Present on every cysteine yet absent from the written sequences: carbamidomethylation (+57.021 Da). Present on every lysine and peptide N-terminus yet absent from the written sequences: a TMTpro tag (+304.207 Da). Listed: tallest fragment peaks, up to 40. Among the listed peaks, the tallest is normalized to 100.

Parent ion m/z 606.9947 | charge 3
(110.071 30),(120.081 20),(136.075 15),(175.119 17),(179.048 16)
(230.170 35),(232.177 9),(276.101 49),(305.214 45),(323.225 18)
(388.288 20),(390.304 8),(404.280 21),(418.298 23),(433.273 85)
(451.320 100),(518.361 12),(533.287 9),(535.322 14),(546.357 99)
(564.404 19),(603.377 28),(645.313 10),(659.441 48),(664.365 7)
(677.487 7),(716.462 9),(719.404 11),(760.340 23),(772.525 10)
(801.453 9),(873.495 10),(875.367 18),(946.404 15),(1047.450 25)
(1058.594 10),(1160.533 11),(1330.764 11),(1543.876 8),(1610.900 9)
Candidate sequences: {"QLLLTADDRVNPC": "confident"}
PTMs: only the fixed ones; Monoisotopic mass: 1817.9630 Da; Precursor mass error: -0.4 ppm; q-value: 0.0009
Labelled peaks: y1 (179.048); y2 (276.101); intact tag (305.214); b1 (433.273); a2 (518.361); b2 (546.357); y5 (645.313); b3 (659.441); y6 (760.340); b4 (772.525); y7 (875.367); y8 (946.404); y9 (1047.450); y10 (1160.533); b9 (1330.764); b11 (1543.876)

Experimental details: Species sampled: Mus musculus. Sample details: material: chondrocytes; extract: total protein (unenriched); fraction: 05. Proteins were cut into peptides with trypsin. The experiment used Orbitrap Fusion Lumos as its mass spectrometer.